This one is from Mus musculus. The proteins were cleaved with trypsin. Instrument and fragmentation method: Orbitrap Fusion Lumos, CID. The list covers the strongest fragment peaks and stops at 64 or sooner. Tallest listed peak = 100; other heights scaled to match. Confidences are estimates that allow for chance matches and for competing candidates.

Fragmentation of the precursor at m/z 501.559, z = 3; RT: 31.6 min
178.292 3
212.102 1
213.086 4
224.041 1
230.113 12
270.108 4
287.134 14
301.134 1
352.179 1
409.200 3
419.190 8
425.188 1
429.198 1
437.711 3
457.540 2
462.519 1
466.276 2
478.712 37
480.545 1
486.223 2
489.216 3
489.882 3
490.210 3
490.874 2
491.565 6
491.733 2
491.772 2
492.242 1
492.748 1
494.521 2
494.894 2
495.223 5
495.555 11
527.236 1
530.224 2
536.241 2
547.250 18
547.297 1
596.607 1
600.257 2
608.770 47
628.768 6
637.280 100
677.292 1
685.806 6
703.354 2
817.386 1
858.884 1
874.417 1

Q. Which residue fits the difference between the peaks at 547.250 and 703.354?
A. The distance between the peaks is 156.104, which fits the residue mass of arginine (R), 156.101.

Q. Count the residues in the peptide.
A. 14 residues in total.

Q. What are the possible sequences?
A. MAHASMGNRPYGPN
How sure: 99%

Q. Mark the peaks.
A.
230.11  y2+
287.13  y3+
547.25  y5+
703.35  y6+
352.18  y6++
817.39  y7+
409.20  y7++
874.42  y8+
437.71  y8++
478.71  b9++
527.24  b10++
608.77  b11++
637.28  b12++
685.81  b13++
212.10  y2-H2O+
213.09  y2-NH3+
270.11  y3-NH3+
530.22  y5-NH3+
429.20  y8-NH3++
600.26  b11-NH3++
628.77  b12-NH3++
677.29  b13-NH3++
495.56  p-H2O+++

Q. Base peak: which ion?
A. At m/z 637.280: b12++, corresponding to the first 12 residues (MAHASMGNRPYG), charge 2+.

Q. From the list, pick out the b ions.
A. b9, b10, b11, b12 and b13.

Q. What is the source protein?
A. AT-rich interactive domain-containing protein 1A (Arid1a, A2BH40), residues 859 to 872.

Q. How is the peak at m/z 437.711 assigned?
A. m/z 437.711 corresponds to y8++, i.e. the last 8 residues (GNRPYGPN), charge 2+.